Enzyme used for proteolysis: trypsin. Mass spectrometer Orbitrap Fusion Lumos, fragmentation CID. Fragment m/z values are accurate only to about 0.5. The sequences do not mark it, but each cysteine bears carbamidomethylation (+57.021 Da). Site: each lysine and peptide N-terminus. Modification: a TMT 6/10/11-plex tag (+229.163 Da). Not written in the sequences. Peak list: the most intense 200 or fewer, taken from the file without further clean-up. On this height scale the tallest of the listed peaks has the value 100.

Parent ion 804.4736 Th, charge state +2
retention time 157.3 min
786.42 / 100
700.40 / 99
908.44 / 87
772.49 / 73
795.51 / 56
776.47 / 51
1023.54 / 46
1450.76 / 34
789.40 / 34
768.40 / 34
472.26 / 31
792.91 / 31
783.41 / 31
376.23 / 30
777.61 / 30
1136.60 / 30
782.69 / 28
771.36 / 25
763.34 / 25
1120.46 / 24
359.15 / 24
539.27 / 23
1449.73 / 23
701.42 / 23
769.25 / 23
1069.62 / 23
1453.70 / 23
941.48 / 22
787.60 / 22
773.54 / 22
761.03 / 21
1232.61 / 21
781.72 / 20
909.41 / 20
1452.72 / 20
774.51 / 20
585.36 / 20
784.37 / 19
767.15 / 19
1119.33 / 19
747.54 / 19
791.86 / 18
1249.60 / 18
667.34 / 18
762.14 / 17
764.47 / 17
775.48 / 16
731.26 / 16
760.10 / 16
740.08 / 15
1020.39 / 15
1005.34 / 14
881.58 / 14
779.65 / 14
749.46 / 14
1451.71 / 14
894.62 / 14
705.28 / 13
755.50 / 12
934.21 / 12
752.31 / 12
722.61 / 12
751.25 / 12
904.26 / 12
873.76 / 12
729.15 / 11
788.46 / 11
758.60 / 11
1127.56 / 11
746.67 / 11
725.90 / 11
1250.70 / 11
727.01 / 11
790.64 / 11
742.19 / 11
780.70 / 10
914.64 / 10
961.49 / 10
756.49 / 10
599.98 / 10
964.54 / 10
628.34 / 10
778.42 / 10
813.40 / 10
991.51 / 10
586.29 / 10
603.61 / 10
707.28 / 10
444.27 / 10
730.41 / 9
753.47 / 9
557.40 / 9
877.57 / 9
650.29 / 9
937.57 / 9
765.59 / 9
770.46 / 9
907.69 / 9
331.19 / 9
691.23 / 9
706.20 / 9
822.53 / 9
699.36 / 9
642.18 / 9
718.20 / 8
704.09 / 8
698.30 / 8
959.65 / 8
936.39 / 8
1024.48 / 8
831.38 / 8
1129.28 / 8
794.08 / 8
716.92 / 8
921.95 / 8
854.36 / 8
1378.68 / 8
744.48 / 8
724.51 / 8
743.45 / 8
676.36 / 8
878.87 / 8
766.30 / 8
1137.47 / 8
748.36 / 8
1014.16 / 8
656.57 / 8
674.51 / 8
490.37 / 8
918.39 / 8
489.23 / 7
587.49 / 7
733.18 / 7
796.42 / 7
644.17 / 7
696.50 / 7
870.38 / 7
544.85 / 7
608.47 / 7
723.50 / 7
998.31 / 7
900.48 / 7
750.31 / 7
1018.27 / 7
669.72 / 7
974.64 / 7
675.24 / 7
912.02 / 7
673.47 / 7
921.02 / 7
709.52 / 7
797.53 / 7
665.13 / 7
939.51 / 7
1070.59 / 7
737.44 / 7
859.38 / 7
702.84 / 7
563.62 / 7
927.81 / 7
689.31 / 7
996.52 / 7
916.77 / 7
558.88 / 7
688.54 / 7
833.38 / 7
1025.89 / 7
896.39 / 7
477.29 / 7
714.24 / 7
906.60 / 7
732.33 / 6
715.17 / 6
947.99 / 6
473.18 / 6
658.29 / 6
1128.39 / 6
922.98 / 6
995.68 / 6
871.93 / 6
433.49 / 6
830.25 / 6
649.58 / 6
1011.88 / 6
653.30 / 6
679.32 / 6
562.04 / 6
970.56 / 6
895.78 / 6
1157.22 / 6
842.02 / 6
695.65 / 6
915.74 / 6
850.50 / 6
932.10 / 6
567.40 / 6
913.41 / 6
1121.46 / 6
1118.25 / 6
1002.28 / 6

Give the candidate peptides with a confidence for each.
EIIDLQQYK 0.99

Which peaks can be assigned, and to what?
376.23  y1
539.27  y2
667.34  y3
908.44  y5
1023.54  y6
1136.60  y7
1249.60  y8
359.15  b1
472.26  b2
585.36  b3
700.40  b4
813.40  b5
941.48  b6
1069.62  b7
1232.61  b8
650.29  y3-NH3
567.40  b3-H2O
331.19  a1
444.27  a2
557.40  a3
473.18  b2 M+1
586.29  b3 M+1
701.42  b4 M+1
909.41  y5 M+1
1024.48  y6 M+1
1070.59  b7 M+1
1137.47  y7 M+1
1250.70  y8 M+1

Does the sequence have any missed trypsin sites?
No site was missed.

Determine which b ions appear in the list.
b1, b2, b3, b4, b5, b6, b7 and b8.

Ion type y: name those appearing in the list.
y1, y2, y3, y5, y6, y7 and y8.